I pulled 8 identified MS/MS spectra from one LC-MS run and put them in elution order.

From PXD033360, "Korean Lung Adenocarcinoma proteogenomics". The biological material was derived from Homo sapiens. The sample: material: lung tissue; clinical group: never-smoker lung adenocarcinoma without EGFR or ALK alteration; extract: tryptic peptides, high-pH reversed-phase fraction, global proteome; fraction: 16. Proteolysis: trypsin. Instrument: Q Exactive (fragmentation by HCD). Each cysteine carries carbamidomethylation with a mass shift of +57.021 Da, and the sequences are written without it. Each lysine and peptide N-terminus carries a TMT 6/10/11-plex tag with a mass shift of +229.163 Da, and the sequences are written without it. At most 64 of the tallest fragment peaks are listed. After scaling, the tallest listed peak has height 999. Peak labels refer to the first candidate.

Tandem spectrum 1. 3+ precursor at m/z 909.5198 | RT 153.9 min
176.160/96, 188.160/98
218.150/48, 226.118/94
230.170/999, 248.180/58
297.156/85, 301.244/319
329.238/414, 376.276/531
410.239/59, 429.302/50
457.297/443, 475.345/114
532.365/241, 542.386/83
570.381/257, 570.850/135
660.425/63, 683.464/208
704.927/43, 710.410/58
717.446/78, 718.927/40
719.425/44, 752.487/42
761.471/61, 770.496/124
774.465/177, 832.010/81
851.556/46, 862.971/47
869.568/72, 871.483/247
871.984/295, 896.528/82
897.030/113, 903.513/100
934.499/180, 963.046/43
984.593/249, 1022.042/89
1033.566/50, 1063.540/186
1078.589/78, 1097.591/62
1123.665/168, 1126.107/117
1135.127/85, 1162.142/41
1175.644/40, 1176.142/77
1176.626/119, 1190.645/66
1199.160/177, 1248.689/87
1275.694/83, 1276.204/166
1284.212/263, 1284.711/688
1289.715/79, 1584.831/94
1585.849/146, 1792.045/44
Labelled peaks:
- y(1) +K, 376.276
- y(2) +V, 475.345
- y(3) +G, 532.365
- y(4) +Q, 660.425
- y(5) +G, 717.446
- y(6) +G, 774.465
- y(7) +C, 934.499
- y(8) +E, 1063.540
- y(9) +I, 1176.626
- y(10) +L, 1289.715
- y(13) +PQA, 1585.849
- y(14)++ +R, 871.483
- y(17)++ +SVD, 1022.042
- y(18)++ +L, 1078.589
- y(19)++ +L, 1135.127
- y(20)++ +Q, 1199.160
- b(1) +V, 329.238
- b(2) +Q, 457.297
- b(3) +L, 570.381
- b(4) +L, 683.464
- b(5) +S, 770.496
- b(6) +V, 869.568
- b(7) +D, 984.593
- b(8)++ +R, 570.850
- b(11)++ +PQA, 718.927
- b(13)++ +LI, 832.010
- b(14) +E, 1792.045
- b(14)++, 896.528
- b(17)++ +CGG, 1033.566
- b(18)++ +Q, 1097.591
- b(19)++ +G, 1126.107
- b(20)++ +V, 1175.644
- y(14)-NH3++, 862.971
- y(20)-NH3++, 1190.645
- b(5)-H2O, 752.487
- b(6)-H2O, 851.556
- b(8)-NH3, 1123.665
- b(11)-NH3++, 710.410
- a(1), 301.244
- a(2), 429.302
- a(3), 542.386
- precursor-NH3+++, 903.513
- int(PQ), 226.118
- int(PQA), 297.156
- int(PQAL), 410.239
- cleaved tag, 230.170
- b(11)++ 13C, 719.425
- y(14)++ 13C, 871.984
- b(14)++ 13C, 897.030
- b(20)++ 13C, 1176.142
Match: VQLLSVDRPQALIECGGQGVK at M+1, 99%
Bonds covered: 18 of 20
Observed mass: 2725.538 Da (M+1 peak)

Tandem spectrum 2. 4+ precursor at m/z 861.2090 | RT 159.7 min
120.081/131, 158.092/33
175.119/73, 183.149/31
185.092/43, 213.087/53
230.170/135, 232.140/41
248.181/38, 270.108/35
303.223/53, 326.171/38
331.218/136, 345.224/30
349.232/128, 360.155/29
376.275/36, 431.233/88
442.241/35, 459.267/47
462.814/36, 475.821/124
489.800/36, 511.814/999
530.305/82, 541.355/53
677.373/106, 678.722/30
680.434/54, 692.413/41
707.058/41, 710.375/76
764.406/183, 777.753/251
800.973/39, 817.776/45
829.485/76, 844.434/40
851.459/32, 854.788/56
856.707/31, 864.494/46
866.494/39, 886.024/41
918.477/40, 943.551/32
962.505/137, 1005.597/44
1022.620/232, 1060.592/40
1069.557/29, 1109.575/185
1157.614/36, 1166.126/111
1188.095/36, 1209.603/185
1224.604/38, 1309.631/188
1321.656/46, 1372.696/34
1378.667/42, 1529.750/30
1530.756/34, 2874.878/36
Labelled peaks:
- y(1) +R, 175.119
- y(2) +G, 232.140
- y(3) +L, 345.224
- y(4) +N, 459.267
- y(5) +A, 530.305
- y(6) +F, 677.373
- y(7) +S, 764.406
- y(8)++ +P, 431.233
- y(9) +T, 962.505
- y(10) +F, 1109.575
- y(11) +D, 1224.604
- y(12) +P, 1321.656
- y(13) +G, 1378.667
- y(22)++, 1209.603
- b(1) +T, 331.218
- b(3) +PL, 541.355
- b(4)++ +R, 349.232
- b(7) +PLD, 1022.620
- b(7)++, 511.814
- b(17)+++, 707.058
- b(19)++ +PD, 1166.126
- b(19)+++, 777.753
- y(1)-NH3, 158.092
- y(4)-NH3, 442.241
- y(8)-NH3, 844.434
- b(4)-NH3, 680.434
- b(7)-NH3, 1005.597
- b(12)-NH3++, 800.973
- b(13)-NH3++, 829.485
- b(14)-NH3++, 886.024
- b(19)-NH3++, 1157.614
- a(1), 303.223
- int(PS), 185.092
- int(DP), 213.087
- int(GPD), 270.108
- int(PLD), 326.171
- int(PDF), 360.155
- int(PLRPLD), 692.413
- F immonium, 120.081
- cleaved tag, 230.170
Match: TPLRPLDPTRLQGINCGPDFTPSFANLGR at M+2, 99%
Bonds covered: 17 of 28
Observed mass: 3440.807 Da (M+2 peak)

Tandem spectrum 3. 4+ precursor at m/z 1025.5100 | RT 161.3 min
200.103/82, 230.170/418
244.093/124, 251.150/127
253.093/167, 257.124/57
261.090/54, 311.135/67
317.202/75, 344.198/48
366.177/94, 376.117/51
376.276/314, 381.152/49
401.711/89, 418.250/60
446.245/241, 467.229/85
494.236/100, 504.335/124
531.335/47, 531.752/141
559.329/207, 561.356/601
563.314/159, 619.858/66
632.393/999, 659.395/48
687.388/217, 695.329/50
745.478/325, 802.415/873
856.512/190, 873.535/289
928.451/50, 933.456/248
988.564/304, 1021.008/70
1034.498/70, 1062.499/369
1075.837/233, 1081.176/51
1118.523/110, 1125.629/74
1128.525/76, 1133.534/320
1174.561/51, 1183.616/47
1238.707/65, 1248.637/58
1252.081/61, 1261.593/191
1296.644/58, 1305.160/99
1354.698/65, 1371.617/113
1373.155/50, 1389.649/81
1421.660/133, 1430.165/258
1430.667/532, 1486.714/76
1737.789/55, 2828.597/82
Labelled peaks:
- y(1) +K, 376.276
- y(2) +Q, 504.335
- y(3) +G, 561.356
- y(4) +A, 632.393
- y(5) +I, 745.478
- y(6) +Q, 873.535
- y(7) +D, 988.564
- y(8) +H, 1125.629
- y(8)++, 563.314
- y(9) +L, 1238.707
- y(9)++, 619.858
- y(19)++, 1183.616
- y(21)++ +NE, 1305.160
- y(22)++ +V, 1354.698
- b(1) +S, 317.202
- b(2) +E, 446.245
- b(3) +L, 559.329
- b(4) +Q, 687.388
- b(5) +D, 802.415
- b(6) +M, 933.456
- b(7) +E, 1062.499
- b(8) +A, 1133.534
- b(9) +Q, 1261.593
- b(10) +Q, 1389.649
- b(20)++, 1252.081
- b(23)++ +LQD, 1430.165
- b(24)++ +L, 1486.714
- y(6)-NH3, 856.512
- y(21)-NH3++, 1296.644
- b(23)-NH3++, 1421.660
- a(2), 418.250
- a(3), 531.335
- a(4), 659.395
- a(7), 1034.498
- int(AQ), 200.103
- int(QD), 244.093
- int(LH), 251.150
- int(HD), 253.093
- int(QQ), 257.124
- int(ME), 261.090
- int(DLH), 366.177
- int(DME), 376.117
- int(HDQ), 381.152
- int(QDLH), 494.236
- cleaved tag, 230.170
- b(23)++ 13C, 1430.667
Match: SELQDMEAQQVNEAESAREQLQDLHDQIAGQK at M+2, 99%
Bonds covered: 22 of 31
Observed mass: 4098.011 Da (M+2 peak)

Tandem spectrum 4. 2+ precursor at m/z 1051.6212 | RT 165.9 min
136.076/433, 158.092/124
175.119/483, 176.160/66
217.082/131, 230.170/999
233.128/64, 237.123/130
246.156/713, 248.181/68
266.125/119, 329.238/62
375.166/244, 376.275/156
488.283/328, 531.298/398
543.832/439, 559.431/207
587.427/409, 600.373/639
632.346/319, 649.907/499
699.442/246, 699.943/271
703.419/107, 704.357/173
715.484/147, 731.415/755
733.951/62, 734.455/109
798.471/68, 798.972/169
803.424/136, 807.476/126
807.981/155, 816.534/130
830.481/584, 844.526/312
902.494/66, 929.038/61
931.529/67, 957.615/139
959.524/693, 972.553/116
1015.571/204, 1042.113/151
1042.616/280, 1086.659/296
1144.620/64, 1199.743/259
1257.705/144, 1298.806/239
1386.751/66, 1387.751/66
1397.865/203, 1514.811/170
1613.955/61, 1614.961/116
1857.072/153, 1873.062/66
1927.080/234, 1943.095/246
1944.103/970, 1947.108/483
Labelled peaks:
- y(1) +R, 175.119
- y(2) +A, 246.156
- y(4) +LE, 488.283
- y(6) +SE, 704.357
- y(7) +V, 803.424
- y(8) +V, 902.494
- y(9) +L, 1015.571
- y(10) +E, 1144.620
- y(11) +L, 1257.705
- y(12) +E, 1386.751
- y(13) +Q, 1514.811
- b(1) +K, 587.427
- b(2) +Q, 715.484
- b(3) +E, 844.526
- b(4) +L, 957.615
- b(5) +E, 1086.659
- b(6) +L, 1199.743
- b(7) +V, 1298.806
- b(7)++, 649.907
- b(8) +V, 1397.865
- b(8)++, 699.442
- b(10) +SE, 1613.955
- b(10)++, 807.476
- y(1)-NH3, 158.092
- b(9)-H2O++, 733.951
- b(9)-NH3++, 734.455
- b(10)-H2O++, 798.471
- b(10)-NH3++, 798.972
- a(1), 559.431
- a(3), 816.534
- precursor-H2O++, 1042.113
- precursor-NH3++, 1042.616
- int(SE), 217.082
- cleaved tag, 230.170
- b(8)++ 13C, 699.943
- b(10)++ 13C, 807.981
- y(12) 13C, 1387.751
- b(10) 13C, 1614.961
Match: KQELELVVSELEAR at M+1, 99%
Bonds covered: 11 of 13
Observed mass: 2101.228 Da (M+1 peak)

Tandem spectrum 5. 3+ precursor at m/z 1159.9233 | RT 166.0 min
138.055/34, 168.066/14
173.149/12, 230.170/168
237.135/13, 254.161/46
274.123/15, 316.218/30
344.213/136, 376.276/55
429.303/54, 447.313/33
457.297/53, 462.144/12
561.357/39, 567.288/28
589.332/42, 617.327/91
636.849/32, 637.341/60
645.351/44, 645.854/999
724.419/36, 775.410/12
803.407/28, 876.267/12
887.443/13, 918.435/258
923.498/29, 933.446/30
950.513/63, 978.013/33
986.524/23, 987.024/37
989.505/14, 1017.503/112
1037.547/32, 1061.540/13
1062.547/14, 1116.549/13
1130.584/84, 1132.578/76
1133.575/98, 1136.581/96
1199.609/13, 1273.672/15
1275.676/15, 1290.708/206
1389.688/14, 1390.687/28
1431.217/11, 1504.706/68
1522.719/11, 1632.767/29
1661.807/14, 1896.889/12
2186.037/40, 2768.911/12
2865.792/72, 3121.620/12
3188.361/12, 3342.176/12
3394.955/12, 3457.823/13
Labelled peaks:
- y(1) +K, 376.276
- y(2) +A, 447.313
- y(3) +N, 561.357
- y(4) +Y, 724.419
- y(6) +PE, 950.513
- y(7) +S, 1037.547
- y(9) +PR, 1290.708
- y(9)++, 645.854
- y(15)++, 986.524
- b(1) +N, 344.213
- b(2) +L, 457.297
- b(3) +C, 617.327
- b(4) +W, 803.407
- b(5) +D, 918.435
- b(6) +V, 1017.503
- b(7) +L, 1130.584
- b(9) +CV, 1389.688
- b(10) +D, 1504.706
- b(11) +Q, 1632.767
- b(16), 2186.037
- y(9)-NH3, 1273.672
- y(9)-H2O++, 636.849
- y(9)-NH3++, 637.341
- y(15)-NH3++, 978.013
- a(1), 316.218
- a(2), 429.303
- a(3), 589.332
- a(4), 775.410
- a(6), 989.505
- int(PR), 254.161
- int(LC), 274.123
- int(CWD), 462.144
- int(PRSPE), 567.288
- cleaved tag, 230.170
- y(15)++ 13C, 987.024
- b(9) 13C, 1390.687
Match: NLCWDVLCVDQPLVEDPRSPEYNAK at M+2, 99%
Bonds covered: 17 of 24
Observed mass: 3476.748 Da (M+2 peak)

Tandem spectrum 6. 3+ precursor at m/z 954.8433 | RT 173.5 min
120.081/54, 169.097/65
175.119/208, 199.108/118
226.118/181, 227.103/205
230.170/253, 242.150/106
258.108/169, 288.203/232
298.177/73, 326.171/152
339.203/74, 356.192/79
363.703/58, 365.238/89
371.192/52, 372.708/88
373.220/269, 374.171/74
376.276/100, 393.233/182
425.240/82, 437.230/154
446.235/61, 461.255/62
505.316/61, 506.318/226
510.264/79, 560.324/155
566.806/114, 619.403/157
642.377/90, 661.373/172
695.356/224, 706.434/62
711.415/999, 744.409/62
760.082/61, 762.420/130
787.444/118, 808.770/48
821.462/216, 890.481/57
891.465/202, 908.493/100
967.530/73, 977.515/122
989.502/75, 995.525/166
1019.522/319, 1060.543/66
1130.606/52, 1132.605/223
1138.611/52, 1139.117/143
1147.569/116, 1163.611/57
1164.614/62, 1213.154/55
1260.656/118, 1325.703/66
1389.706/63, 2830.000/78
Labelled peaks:
- y(1) +R, 175.119
- y(3) +PT, 373.220
- y(6) +PQI, 711.415
- y(8) +YD, 989.502
- y(9) +A, 1060.543
- y(10) +S, 1147.569
- b(3) +SGS, 461.255
- b(4) +V, 560.324
- b(5) +T, 661.373
- b(6) +T, 762.420
- b(7) +E, 891.465
- b(8) +Q, 1019.522
- b(9) +L, 1132.605
- b(10) +Q, 1260.656
- b(11) +E, 1389.706
- y(3)-NH3, 356.192
- y(17)-NH3++, 977.515
- b(6)-H2O, 744.409
- int(PT), 199.108
- int(PQ), 226.118
- int(QL), 242.150
- int(EQ), 258.108
- int(PQI), 339.203
- int(EQL), 371.192
- cleaved tag, 230.170
Match: SGSVTTEQLQEVLLSAYDPQIPTR at M+1, 99%
Bonds covered: 15 of 23
Observed mass: 2861.508 Da (M+1 peak)

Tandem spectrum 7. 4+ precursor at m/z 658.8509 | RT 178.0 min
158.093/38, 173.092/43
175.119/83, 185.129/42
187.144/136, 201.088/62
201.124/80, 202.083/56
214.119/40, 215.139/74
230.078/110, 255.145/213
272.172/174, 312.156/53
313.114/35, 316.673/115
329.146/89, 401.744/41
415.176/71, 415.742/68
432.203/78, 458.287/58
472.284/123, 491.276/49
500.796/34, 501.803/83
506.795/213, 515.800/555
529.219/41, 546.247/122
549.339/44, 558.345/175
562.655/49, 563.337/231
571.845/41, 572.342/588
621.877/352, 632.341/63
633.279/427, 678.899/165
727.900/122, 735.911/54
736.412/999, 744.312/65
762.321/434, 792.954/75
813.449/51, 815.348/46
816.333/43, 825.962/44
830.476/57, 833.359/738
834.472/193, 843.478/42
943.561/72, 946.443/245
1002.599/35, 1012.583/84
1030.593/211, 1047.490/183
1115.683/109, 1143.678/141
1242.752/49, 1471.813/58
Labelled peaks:
- y(1) +R, 175.119
- y(2) +P, 272.172
- y(3) +C, 432.203
- y(4) +N, 546.247
- y(5) +S, 633.279
- y(6) +E, 762.321
- y(7) +A, 833.359
- y(8) +I, 946.443
- y(9) +T, 1047.490
- b(3) +MRD, 632.341
- b(3)++, 316.673
- b(5) +VV, 830.476
- b(5)++, 415.742
- b(6) +L, 943.561
- b(6)++, 472.284
- b(7) +S, 1030.593
- b(7)++, 515.800
- b(8) +I, 1143.678
- b(8)++, 572.342
- b(9) +V, 1242.752
- b(9)++, 621.877
- b(10)++ +N, 678.899
- b(11) +D, 1471.813
- b(11)++, 736.412
- b(12)++ +L, 792.954
- b(13)++ +T, 843.478
- y(1)-NH3, 158.093
- y(2)-NH3, 255.145
- y(3)-NH3, 415.176
- y(4)-NH3, 529.219
- y(6)-H2O, 744.312
- y(7)-H2O, 815.348
- y(7)-NH3, 816.333
- b(5)-NH3, 813.449
- b(7)-H2O, 1012.583
- b(7)-H2O++, 506.795
- b(8)-H2O++, 563.337
- b(11)-NH3++, 727.900
- b(13)-H2O++, 834.472
- a(7), 1002.599
- a(8), 1115.683
- int(AE-CO), 173.092
- int(IA), 185.129
- int(LT-CO), 187.144
- int(AE), 201.088
- int(LS), 201.124
- int(SN), 202.083
- int(VN), 214.119
- int(LT), 215.139
- int(ND), 230.078
- int(VND), 329.146
Match: MRDVVLSIVNDLTIAESNCPR at M+1, 99%
Bonds covered: 17 of 20
Observed mass: 2631.374 Da (M+1 peak)

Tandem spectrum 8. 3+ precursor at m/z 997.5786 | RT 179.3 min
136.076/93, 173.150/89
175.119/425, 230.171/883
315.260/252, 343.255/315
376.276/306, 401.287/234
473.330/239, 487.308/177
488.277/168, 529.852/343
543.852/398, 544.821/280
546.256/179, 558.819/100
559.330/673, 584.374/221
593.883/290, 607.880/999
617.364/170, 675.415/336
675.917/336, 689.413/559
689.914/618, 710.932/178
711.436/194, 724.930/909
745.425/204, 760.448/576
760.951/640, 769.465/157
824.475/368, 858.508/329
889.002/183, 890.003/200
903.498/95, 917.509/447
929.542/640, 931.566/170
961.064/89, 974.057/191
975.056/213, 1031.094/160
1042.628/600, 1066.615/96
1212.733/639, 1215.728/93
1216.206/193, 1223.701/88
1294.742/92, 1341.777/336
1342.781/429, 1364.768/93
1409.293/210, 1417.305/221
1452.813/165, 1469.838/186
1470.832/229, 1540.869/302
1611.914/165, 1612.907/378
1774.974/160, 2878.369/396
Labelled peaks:
- y(1) +R, 175.119
- y(3) +LL, 401.287
- y(5) +SE, 617.364
- y(6) +Q, 745.425
- y(7) +L, 858.508
- y(8) +A, 929.542
- y(9) +L, 1042.628
- y(11) +GL, 1212.733
- y(12) +E, 1341.777
- y(13) +Q, 1469.838
- y(14) +A, 1540.869
- y(15) +A, 1611.914
- y(16) +Y, 1774.974
- b(1) +I, 343.255
- b(3) +TD, 559.330
- b(5)++ +KG, 487.308
- b(6)++ +L, 543.852
- b(7)++ +Q, 607.880
- b(8)++ +Y, 689.413
- b(9)++ +A, 724.930
- b(10)++ +A, 760.448
- b(11)++ +Q, 824.475
- b(12)++ +E, 889.002
- b(13)++ +G, 917.509
- b(14)++ +L, 974.057
- y(13)-NH3, 1452.813
- a(1), 315.260
- Y immonium, 136.076
- cleaved tag, 230.171
- b(8)++ 13C, 689.914
- b(10)++ 13C, 760.951
- y(12) 13C, 1342.781
- y(13) 13C, 1470.832
- y(15) 13C, 1612.907
Match: ITDKGLQYAAQEGLLALQSELLR at M+2, 99%
Bonds covered: 18 of 22
Observed mass: 2989.714 Da (M+2 peak)